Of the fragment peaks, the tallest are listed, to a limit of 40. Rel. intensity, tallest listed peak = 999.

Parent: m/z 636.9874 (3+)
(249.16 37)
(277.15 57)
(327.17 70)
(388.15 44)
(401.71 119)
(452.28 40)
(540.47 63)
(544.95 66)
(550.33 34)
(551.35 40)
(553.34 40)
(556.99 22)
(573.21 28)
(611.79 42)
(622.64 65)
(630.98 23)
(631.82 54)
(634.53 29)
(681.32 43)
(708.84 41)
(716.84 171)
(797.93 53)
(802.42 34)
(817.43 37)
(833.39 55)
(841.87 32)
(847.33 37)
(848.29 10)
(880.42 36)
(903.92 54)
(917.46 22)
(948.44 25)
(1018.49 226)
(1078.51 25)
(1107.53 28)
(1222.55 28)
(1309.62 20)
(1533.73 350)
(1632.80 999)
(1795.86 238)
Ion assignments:
ion	m/z
y4	550.33
y6 +DH	802.42
y6(2+)	401.71
y7 +N(+0.98)	917.46
y8 +T	1018.49
y12(2+)	716.84
y13 +T	1533.73
y14 +V	1632.80
y15 +Y	1795.86
b10	1107.53
b11 +D	1222.55
b11(2+)	611.79
a2	249.16
prec-H2O(3+)	630.98
First choice: IYVTGNDKTN(+0.98)DHVIYR 0.99
Modifications: deamidation on N10; Formula: C84H129N23O28; Precursor error: +1.4 ppm; Bond coverage: 9 of 15; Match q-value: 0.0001; Observed mass: 1907.940 Da; Stretches of unproven order: G5-K8, V13-R16

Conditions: The material is from Flavobacterium johnsoniae. Protease used: trypsin. Spectra were acquired on timsTOF Pro.